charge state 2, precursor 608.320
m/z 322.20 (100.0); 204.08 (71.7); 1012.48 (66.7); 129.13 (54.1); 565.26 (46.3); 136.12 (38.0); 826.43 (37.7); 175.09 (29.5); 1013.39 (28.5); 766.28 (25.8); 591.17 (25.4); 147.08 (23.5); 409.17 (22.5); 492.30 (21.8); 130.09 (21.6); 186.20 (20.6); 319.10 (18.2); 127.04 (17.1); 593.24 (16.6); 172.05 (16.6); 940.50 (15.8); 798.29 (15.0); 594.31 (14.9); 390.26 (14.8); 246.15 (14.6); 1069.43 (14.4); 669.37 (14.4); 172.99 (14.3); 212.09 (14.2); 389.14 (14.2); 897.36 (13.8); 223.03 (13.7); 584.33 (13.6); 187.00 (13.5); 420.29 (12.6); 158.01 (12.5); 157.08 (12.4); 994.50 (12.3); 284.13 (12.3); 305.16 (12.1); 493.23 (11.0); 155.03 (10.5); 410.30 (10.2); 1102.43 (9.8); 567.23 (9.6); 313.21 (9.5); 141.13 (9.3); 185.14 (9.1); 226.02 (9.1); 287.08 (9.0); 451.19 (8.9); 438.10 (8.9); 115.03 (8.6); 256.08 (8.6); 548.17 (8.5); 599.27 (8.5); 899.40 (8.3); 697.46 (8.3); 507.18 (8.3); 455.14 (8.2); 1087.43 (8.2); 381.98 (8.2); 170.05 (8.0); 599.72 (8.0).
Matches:
- IANRELEAN[+0.9840]GK | confident, 99%
PTMs: deamidation on N9
Monoisotopic mass: 1214.6255 Da
Share of listed intensity explained: 40%
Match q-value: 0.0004
Protein's organism: Escherichia coli
Order not shown by the fragments: N3-R4
Interpreted peaks:
* 129.13 = y1-H2O
* 147.08 = y1
* 157.08 = a2
* 185.14 = b2
* 186.20 = y2-H2O
* 204.08 = y2
* 319.10 = y3
* 390.26 = y4
* 455.14 = b4
* 567.23 = b5-NH3
* 584.33 = b5
* 599.27 = precursor-H2O++
* 669.37 = a6
* 697.46 = b6
* 826.43 = b7
* 897.36 = b8
* 899.40 = y8-H2O
* 994.50 = b9-H2O
* 1012.48 = b9
* 1013.39 = b9 isotope
* 1069.43 = b10
* 1102.43 = y10

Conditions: The sample under study is from Escherichia coli. The study compares the proteome of an ancestral methanol-dependent Escherichia coli strain (BW25113 ΔfrmA ΔtpiA expressing mdh, hps and phi) grown on methanol plus pyruvate with that of an evolved synthetic methylotroph grown on methanol alone. Five biological replicate cultures per strain were harvested at mid-exponential phase and analysed by label-free proteomics. Sample conditions: material: cells. Digest: trypsin. The instrument used was Orbitrap Fusion Lumos. MS2 resolution: low (0.5 m/z tolerance).